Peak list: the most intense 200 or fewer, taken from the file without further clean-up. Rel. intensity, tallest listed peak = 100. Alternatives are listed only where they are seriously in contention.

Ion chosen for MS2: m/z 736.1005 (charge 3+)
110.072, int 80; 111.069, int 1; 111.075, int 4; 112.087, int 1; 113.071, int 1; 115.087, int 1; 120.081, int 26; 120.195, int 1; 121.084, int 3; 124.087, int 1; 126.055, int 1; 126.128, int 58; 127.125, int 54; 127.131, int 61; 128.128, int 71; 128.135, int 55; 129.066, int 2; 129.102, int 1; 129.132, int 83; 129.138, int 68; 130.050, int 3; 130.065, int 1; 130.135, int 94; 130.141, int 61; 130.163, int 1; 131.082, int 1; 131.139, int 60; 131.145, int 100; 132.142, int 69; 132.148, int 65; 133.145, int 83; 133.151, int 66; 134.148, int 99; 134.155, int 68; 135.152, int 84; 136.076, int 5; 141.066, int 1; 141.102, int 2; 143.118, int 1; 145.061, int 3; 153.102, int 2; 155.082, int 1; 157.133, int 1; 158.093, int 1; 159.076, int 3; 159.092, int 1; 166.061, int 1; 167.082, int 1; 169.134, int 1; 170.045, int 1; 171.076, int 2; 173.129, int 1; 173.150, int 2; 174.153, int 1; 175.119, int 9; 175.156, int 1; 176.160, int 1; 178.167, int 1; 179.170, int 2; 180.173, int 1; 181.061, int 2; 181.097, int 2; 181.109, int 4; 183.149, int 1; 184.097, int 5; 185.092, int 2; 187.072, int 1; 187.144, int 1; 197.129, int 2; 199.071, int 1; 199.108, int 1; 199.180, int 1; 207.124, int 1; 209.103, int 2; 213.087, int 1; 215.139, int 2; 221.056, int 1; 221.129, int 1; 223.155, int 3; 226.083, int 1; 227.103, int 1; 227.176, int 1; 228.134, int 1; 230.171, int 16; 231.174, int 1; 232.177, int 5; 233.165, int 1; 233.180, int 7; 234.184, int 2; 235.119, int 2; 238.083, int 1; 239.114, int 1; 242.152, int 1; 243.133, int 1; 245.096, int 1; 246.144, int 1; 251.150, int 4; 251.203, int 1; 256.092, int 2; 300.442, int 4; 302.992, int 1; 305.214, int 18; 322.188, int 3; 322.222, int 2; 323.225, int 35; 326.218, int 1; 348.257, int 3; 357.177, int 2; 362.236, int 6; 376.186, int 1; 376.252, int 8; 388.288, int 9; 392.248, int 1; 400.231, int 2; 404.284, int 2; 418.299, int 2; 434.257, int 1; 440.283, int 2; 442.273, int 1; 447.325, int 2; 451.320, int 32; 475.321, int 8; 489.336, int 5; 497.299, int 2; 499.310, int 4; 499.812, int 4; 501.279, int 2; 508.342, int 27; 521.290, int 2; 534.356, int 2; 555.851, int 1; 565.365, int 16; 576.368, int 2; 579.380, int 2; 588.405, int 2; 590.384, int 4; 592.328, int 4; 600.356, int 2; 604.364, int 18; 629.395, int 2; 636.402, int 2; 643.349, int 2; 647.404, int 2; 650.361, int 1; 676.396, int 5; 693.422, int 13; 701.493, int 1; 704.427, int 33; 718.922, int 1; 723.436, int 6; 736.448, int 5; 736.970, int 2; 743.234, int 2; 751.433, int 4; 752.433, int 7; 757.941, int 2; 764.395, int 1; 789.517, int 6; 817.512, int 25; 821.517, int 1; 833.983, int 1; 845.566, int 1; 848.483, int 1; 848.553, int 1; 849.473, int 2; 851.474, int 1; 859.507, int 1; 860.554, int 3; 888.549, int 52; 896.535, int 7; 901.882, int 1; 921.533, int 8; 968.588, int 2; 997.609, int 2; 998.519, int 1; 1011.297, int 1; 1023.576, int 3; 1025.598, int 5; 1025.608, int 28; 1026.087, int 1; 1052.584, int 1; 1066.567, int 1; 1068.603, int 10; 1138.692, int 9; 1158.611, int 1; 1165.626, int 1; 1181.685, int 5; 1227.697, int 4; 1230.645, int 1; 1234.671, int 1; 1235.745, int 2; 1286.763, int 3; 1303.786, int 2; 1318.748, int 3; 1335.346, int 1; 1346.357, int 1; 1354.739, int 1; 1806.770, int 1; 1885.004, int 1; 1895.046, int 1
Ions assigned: immonium H 110.072, immonium H isotope 111.075, immonium F 120.081, immonium F isotope 121.084, tag reporter 126.128, tag reporter 127.125, tag reporter 127.131, tag reporter 128.128, tag reporter 128.135, tag reporter 129.132, tag reporter 129.138, tag reporter 130.135, tag reporter 130.141, internal TG-CO 131.082, tag reporter 131.139, tag reporter 131.145, tag reporter 132.142, tag reporter 132.148, tag reporter 133.145, tag reporter 133.151, tag reporter 134.148, tag reporter 134.155, tag reporter 135.152, internal TG-H2O 141.066, internal TG 159.076, internal AH-CO 181.109, internal LT-CO 187.144, internal LT-H2O 197.129, internal AH 209.103, internal LT 215.139, internal HL-CO 223.155, internal GGI 228.134, internal GIA 242.152, internal HL 251.150, cleaved tag 305.214, internal IAH 322.188, a1+ 348.257, internal K[+100.0160]Q 357.177, internal FK[+100.0160] 376.186, b1+ 376.252, y1+ 451.320, b2+ 489.336, y2+ 565.365, b3+ 590.384, b4-H2O+ 629.395, b4+ 647.404, y3-NH3+ 676.396, y3+ 693.422, b5+ 704.427, a6+ 789.517, b6+ 817.512, a7+ 860.554, b7+ 888.549, y4+ 921.533, a8+ 997.609, b8+ 1025.608, y5+ 1068.603, b9+ 1138.692, y6+ 1181.685, y7+ 1318.748
Proposed peptides: {"[+304.2071]-ALTGGIAHLFK[+100.0160]QNK[+304.2071]": "90%"}
Chemical formula: C88[13C]14H166N22[15N]4O27
Precursor mass error: +1.4 ppm
Intensity explained: 83%
Taxon: Homo sapiens

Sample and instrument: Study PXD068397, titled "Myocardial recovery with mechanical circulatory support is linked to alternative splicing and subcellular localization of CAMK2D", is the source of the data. organism=Homo sapiens. Digested with trypsin. MS used: Q Exactive HF-X. Where isotope peaks gave a fragment's charge, it was converted to its singly charged m/z.